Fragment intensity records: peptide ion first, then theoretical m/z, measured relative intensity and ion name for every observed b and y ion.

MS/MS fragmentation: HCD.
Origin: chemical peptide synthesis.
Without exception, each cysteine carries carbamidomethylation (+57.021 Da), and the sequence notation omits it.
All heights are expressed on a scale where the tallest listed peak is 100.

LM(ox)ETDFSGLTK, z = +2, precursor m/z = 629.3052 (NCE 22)
248.160 11 y(2)
261.127 50 b(2)
390.169 17 b(3)
505.298 6 y(5)
572.763 39 y(10)²⁺
606.244 6 b(5)
652.366 11 y(6)
767.393 17 y(7)
868.441 28 y(8)
997.484 100 y(9)

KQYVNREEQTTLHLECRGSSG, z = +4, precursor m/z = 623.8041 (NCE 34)
163.071 15 y(2)
257.161 12 b(2)
420.224 5 b(3)
433.195 5 y(8)²⁺
463.226 5 y(5)
497.591 2 b(12)³⁺
501.725 88 y(9)²⁺
524.265 7 b(8)²⁺
543.278 15 b(13)³⁺
558.267 15 y(10)²⁺
588.294 7 b(9)²⁺
608.791 12 y(11)²⁺
623.257 44 y(6)
638.818 7 b(10)²⁺
658.641 10 y(17)³⁺
659.314 12 y(12)²⁺
689.341 22 b(11)²⁺
691.664 22 y(18)³⁺
723.344 7 y(13)²⁺
729.364 7 b(17)³⁺
745.884 17 b(12)²⁺
746.019 100 y(19)³⁺
752.299 90 y(7)
788.705 80 y(20)³⁺
814.413 10 b(13)²⁺
865.383 98 y(8)
987.458 24 y(17)²⁺
1002.442 39 y(9)
1036.993 5 y(18)²⁺
1115.526 7 y(10)
1216.574 2 y(11)

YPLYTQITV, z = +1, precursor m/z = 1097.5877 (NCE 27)
219.134 2 y(2)
261.123 6 b(2)
374.207 32 b(3)
460.277 4 y(4)
537.271 27 b(4)
561.324 7 y(5)
638.318 20 b(5)
724.388 8 y(6)
766.377 63 b(6)
879.461 100 b(7)
934.524 9 y(8)
980.509 22 b(8)